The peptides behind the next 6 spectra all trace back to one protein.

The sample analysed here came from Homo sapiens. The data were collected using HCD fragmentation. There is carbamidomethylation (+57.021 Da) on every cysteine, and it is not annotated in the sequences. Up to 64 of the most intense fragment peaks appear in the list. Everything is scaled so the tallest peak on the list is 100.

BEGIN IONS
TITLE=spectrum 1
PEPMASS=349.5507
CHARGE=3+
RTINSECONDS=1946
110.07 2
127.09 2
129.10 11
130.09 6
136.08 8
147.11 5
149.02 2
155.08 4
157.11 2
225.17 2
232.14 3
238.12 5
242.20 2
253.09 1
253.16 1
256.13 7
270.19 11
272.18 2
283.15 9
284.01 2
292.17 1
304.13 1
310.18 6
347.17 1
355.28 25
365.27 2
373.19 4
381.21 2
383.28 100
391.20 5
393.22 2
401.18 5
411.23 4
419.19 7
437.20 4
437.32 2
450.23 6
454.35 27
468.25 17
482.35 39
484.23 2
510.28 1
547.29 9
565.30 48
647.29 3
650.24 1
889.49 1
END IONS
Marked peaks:
ion	m/z
y1+ +K	147.11
y2+ +Y	310.18
y3+ +T	411.23
y4+ +G	468.25
y5+ +P	565.30
y5++	283.15
b2+ +RL	270.19
b3+ +L	383.28
b4+ +V	482.35
y1-H2O+	129.10
y1-NH3+	130.09
y2-H2O+	292.17
y3-H2O+	393.22
y4-H2O+	450.23
y5-H2O+	547.29
b2-NH3+	253.16
b2-NH3++	127.09
b3-H2O+	365.27
a2+	242.20
a3+	355.28
a4+	454.35
internal PG	155.08
internal PGT-H2O	238.12
internal PGT	256.13
internal PGTY	419.19
immonium Y	136.08
Proposed peptide: RLLVPGTYK, 99%

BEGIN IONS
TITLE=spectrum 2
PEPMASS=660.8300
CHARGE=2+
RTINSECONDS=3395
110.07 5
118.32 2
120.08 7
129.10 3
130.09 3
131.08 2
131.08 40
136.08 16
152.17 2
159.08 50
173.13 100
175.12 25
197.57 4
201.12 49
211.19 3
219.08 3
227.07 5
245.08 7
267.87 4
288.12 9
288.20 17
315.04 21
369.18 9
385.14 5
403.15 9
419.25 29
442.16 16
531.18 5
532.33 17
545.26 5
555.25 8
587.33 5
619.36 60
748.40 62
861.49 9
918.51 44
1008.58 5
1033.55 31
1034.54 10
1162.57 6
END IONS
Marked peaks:
ion	m/z
y1+ +R	175.12
y2+ +L	288.20
y3+ +M	419.25
y4+ +L	532.33
y5+ +S	619.36
y6+ +E	748.40
y7+ +L	861.49
y8+ +G	918.51
y9+ +N[+0.9840]	1033.55
y10+ +E	1162.57
b2+ +SA	159.08
b3+ +E	288.12
b4+ +N[+0.9840]	403.15
b4-H2O+	385.14
b5-H2O+	442.16
b6-H2O+	555.25
a2+	131.08
internal SL-CO	173.13
internal SL	201.12
internal EN[+0.9840]-H2O	227.07
internal EN[+0.9840]	245.08
Proposed peptide: SAEN[+0.9840]GLESLMLR, 99%

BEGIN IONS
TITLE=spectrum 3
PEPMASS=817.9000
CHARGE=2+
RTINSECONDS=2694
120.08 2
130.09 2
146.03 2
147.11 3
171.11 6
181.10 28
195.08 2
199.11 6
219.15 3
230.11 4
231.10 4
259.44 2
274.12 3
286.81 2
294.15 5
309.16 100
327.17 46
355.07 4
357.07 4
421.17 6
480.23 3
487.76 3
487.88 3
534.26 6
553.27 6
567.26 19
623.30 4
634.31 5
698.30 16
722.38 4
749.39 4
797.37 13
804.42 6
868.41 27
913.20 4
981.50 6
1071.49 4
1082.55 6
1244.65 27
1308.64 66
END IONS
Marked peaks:
ion	m/z
y1+ +K	147.11
y2+ +M[+15.9949]	294.15
y3+ +W	480.23
y4+ +S	567.26
y5+ +M	698.30
y6+ +V	797.37
y7+ +A	868.41
y8+ +I	981.50
y9+ +T	1082.55
y11+ +PE	1308.64
b2+ +PT	199.11
b3+ +Q	327.17
b5+ +PE	553.27
y1-NH3+	130.09
y5-CH4SO+	634.31
y7-CH4SO+	804.42
y11-CH4SO+	1244.65
b2-H2O+	181.10
b3-H2O+	309.16
b7-H2O+	749.39
a2+	171.11
internal TQ	230.11
internal ET	231.10
internal SW	274.12
Proposed peptide: PTQPETIAVMSWM[+15.9949]K, 99%

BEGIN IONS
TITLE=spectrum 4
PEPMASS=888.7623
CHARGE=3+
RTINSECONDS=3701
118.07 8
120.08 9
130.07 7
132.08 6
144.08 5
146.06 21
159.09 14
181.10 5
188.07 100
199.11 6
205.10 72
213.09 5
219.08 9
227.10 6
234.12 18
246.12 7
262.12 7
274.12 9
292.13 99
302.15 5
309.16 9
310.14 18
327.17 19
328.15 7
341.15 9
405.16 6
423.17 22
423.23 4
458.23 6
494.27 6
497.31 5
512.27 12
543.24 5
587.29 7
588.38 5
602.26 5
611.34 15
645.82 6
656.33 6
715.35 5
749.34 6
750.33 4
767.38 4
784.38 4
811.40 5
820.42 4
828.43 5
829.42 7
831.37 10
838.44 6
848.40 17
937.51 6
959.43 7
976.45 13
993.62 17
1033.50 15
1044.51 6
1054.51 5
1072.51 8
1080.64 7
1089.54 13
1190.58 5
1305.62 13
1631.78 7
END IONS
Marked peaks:
ion	m/z
y1+ +W	205.10
y2+ +S	292.13
y3+ +M	423.17
y9+	1033.50
b2+ +NF	262.12
b5+ +PDQ	602.26
b7+ +FV	848.40
b8+ +Q	976.45
b9+ +I	1089.54
b10+ +T	1190.58
b11+ +D	1305.62
b14+ +PTQ	1631.78
y2-H2O+	274.12
y3-H2O+	405.16
b7-NH3+	831.37
b8-NH3+	959.43
b9-NH3+	1072.51
a2+	234.12
internal PT-H2O	181.10
internal PT	199.11
internal PD	213.09
internal MS	219.08
internal PE	227.10
internal AVM	302.15
internal PTQ-H2O	309.16
internal PTQ	327.17
internal PDQ	341.15
internal QITD	458.23
internal PETIA	512.27
internal PDQFV	587.29
internal PETIAV	611.34
immonium F	120.08
immonium W	159.09
Proposed peptide: NFPDQFVQITDPTQPETIAVMSW, 99%

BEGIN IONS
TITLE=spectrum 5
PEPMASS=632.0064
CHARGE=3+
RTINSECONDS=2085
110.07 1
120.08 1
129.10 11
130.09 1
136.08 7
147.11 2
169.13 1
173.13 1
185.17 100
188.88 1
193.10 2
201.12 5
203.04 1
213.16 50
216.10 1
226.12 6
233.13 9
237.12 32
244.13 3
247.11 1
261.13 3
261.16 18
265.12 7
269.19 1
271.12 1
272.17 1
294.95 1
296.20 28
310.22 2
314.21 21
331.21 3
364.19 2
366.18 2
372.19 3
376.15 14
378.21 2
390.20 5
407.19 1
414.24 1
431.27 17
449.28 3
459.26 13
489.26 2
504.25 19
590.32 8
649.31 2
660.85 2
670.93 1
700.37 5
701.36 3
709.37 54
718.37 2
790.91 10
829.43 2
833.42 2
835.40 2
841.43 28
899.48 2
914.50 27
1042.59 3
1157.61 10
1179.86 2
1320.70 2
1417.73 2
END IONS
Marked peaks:
ion	m/z
y1+ +K	147.11
y2+ +N	261.16
y3+ +E	390.20
y4+ +V	489.26
y5+ +T	590.32
y6+ +Q	718.37
y8+ +PV	914.50
y9+ +K	1042.59
y10+ +D	1157.61
y11+ +Y	1320.70
y11++	660.85
y12+ +P	1417.73
y12++	709.37
y13++ +Y	790.91
y14++ +T	841.43
b2+ +LV	213.16
b3+ +T	314.21
y1-H2O+	129.10
y1-NH3+	130.09
y2-NH3+	244.13
y3-H2O+	372.19
y6-H2O+	700.37
b3-H2O+	296.20
b4-H2O+	459.26
a2+	185.17
internal VT-CO	173.13
internal VT	201.12
internal TY-CO	237.12
internal TY-H2O	247.11
internal TY	265.12
internal VTY	364.19
internal PYD	376.15
internal YDK	407.19
internal PYDK	504.25
immonium Y	136.08
Proposed peptide: LVTYPYDKPVQTVENK, 99%

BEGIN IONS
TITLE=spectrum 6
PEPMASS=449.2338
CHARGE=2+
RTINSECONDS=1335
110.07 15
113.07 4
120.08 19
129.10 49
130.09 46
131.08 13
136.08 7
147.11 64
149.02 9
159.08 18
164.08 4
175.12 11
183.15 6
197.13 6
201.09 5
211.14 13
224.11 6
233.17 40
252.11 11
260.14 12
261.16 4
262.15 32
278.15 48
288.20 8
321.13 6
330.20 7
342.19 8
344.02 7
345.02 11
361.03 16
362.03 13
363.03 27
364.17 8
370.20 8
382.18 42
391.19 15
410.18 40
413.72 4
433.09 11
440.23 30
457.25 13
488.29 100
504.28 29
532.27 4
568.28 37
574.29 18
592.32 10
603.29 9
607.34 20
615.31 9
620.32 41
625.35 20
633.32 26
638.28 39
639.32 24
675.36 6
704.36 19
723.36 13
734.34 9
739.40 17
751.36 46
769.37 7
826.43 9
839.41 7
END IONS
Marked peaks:
ion	m/z
y1+ +K	147.11
y2+ +M	278.15
y4+ +PI	488.29
y5+ +H	625.35
y6+ +N	739.40
y6++	370.20
y7+ +S	826.43
y7++	413.72
b2+ +AS	159.08
b4+ +NH	410.18
b6+ +PI	620.32
b7+ +M	751.36
y1-H2O+	129.10
y1-NH3+	130.09
y2-H2O+	260.14
b6-NH3+	603.29
b7-NH3+	734.34
a2+	131.08
a4+	382.18
a6+	592.32
a7+	723.36
precursor-H2O++	440.23
internal PI-CO	183.15
internal PI	211.14
internal NH-CO	224.11
internal NH	252.11
internal PIM	342.19
immonium H	110.07
Proposed peptide: ASNHPIMK, 99%

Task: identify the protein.
Carboxypeptidase D (CPD, O75976).

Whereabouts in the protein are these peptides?
ASNHPIMK (296-303), NFPDQFVQITDPTQPETIAVMSW (636-658), PTQPETIAVMSWMK (647-660), RLLVPGTYK (833-841), SAENGLESLMLR (910-921), LVTYPYDKPVQTVENK (1101-1116).

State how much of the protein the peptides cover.
The peptides cover 70 of the 1380 residues, i.e. 5%.